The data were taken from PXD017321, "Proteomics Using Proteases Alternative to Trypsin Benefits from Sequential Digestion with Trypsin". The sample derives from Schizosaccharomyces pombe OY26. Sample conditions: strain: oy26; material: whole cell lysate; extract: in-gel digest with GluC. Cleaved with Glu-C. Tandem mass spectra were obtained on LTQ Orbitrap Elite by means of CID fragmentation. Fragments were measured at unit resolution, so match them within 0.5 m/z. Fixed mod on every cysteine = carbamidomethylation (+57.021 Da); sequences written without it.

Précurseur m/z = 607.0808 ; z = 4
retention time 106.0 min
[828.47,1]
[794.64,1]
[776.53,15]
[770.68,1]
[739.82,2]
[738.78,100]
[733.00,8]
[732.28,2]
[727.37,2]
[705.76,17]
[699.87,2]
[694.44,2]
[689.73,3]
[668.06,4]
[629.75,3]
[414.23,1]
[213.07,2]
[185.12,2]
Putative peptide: VLVLDGLKSLADMNKTLTVHEE
Chance of being right: 90%
Next best: n/a
PTMs: none
Chemical formula: C106H181N27O35S
Cleavages seen: 5 of 21
Observed mass: 2424.294 Da
Matched peaks:
- 213.07: b2
- 629.75: y17+++
- 668.06: y18+++
- 705.76: y19+++
- 738.78: y20+++
- 776.53: y21+++